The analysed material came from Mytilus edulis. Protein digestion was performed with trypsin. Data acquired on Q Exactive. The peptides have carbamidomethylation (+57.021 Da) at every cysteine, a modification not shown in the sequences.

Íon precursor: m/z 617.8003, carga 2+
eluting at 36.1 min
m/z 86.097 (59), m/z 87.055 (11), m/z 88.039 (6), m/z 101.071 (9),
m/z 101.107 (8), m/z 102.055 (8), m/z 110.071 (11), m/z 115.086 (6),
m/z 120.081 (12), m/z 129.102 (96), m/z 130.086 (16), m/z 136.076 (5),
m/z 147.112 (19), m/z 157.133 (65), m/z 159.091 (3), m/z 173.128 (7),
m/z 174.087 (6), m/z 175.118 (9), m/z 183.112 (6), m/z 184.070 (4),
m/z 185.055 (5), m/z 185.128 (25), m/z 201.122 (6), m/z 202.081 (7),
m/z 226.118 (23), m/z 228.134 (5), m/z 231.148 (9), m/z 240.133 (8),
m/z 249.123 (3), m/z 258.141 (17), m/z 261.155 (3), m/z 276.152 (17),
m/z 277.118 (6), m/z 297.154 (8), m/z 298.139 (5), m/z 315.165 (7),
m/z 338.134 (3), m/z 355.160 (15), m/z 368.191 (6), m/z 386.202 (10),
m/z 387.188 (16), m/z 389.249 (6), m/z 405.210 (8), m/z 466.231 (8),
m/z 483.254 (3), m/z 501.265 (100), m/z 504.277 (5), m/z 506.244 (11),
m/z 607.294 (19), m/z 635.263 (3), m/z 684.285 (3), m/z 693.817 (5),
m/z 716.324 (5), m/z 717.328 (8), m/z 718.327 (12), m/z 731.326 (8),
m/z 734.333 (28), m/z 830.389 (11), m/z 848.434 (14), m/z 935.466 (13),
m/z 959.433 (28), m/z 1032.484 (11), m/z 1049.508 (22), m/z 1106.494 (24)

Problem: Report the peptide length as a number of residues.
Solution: 10 residues in total.

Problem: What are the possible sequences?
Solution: KFEVDDPQEK - confident, 99%

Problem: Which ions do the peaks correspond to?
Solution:
ion	m/z
y4	501.265
y1-H2O	129.102
b6	734.333
b8	959.433
y9	1106.494
y1	147.112
y2	276.152
y2-H2O	258.141
y1-NH3	130.086
y3-NH3	387.188
internal PQE	355.160
imm F	120.081
y7	830.389
y3-H2O	386.202
imm Q	101.071
y6	731.326
imm E	102.055
a1	101.107
b3	405.210
imm D	88.039
b6-H2O	716.324
b4	504.277
y4-H2O	483.254
Probably co-isolated: ALNSLQTTEEK, charge 2, m/z 617.32; its peaks: b2 185.128, y4 506.244, y5 607.294, y7 848.434, y8 935.466, y9 1049.508